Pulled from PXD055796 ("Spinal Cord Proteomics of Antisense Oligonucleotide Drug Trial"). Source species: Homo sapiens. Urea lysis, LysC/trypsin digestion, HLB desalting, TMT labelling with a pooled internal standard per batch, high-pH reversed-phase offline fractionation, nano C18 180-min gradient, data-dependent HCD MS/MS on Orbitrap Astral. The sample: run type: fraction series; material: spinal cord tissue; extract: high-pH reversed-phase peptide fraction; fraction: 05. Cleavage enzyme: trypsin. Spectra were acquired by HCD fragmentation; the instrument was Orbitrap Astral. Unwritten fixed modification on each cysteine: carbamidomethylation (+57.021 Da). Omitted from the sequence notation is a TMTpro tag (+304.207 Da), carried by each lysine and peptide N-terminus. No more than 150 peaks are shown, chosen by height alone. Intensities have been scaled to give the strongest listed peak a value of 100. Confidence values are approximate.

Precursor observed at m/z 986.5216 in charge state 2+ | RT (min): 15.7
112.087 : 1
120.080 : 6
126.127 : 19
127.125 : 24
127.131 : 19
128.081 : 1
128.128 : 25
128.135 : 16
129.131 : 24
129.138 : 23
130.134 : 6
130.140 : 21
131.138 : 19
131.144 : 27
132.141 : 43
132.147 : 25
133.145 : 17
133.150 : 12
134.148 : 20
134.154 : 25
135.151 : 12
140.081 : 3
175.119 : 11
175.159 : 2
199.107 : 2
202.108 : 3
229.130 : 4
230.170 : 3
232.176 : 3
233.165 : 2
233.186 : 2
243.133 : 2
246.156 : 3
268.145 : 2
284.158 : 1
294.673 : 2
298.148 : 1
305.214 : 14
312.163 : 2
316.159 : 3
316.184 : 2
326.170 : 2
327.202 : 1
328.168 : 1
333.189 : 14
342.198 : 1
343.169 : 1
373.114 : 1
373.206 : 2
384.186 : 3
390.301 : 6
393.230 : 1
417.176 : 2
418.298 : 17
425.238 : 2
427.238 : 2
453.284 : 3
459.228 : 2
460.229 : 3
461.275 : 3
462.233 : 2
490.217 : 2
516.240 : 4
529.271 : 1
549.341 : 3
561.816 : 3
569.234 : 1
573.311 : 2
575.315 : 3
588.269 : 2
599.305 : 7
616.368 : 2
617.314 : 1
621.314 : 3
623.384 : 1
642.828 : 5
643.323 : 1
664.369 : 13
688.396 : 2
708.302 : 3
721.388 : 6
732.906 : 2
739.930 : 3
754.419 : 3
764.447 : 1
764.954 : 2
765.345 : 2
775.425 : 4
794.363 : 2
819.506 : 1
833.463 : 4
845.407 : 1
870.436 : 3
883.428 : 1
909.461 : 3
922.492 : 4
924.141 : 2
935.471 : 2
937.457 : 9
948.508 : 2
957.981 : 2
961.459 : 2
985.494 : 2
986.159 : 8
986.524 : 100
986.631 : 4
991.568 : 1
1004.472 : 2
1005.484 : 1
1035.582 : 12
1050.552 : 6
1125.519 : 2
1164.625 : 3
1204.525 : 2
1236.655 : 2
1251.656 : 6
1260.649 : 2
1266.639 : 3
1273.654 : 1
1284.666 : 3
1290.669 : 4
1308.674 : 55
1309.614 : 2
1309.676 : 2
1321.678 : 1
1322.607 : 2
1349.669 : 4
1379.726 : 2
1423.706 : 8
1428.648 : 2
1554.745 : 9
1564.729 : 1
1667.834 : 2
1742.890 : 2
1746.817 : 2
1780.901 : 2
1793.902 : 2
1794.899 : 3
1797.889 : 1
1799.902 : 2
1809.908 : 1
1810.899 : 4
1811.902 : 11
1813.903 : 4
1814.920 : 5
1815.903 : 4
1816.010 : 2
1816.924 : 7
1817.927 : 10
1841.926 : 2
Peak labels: 112.087 imm(R-NH3); 120.080 imm(F); 126.127 reporter; 127.125 reporter; 127.131 reporter; 128.128 reporter; 128.135 reporter; 129.131 reporter; 129.138 reporter; 130.134 reporter; 130.140 reporter; 131.138 reporter; 131.144 reporter; 132.141 reporter; 132.147 reporter; 133.145 reporter; 133.150 reporter; 134.148 reporter; 134.154 reporter; 135.151 reporter; 175.119 y1; 229.130 y2-NH3; 243.133 internal EI; 246.156 y2; 305.214 tag ion; 316.159 y3-NH3; 333.189 y3; 390.301 a1; 418.298 b1; 461.275 internal IFSL; 462.233 y4; 549.341 b2; 575.315 y5; 664.369 b3; 688.396 y6; 721.388 b4; 775.425 y7; 909.461 a6; 922.492 y8; 937.457 b6; 986.524 parent++; 1035.582 y9; 1050.552 b7; 1164.625 y10; 1251.656 y11; 1266.639 b9-H2O; 1284.666 b9; 1290.669 y12-H2O; 1308.674 y12; 1309.676 y12 M+1; 1379.726 b10-H2O; 1423.706 y13; 1554.745 y14
Call: LMDGSEIFSLLESAR, 99%
Modifications: only the fixed ones | Elemental formula: C80[13C]7H143N19[15N]2O28S | Calculated monoisotopic mass: 1971.0308 Da | Mass error: -1.1 ppm | Organism: Homo sapiens | Measured neutral mass: 1971.029 Da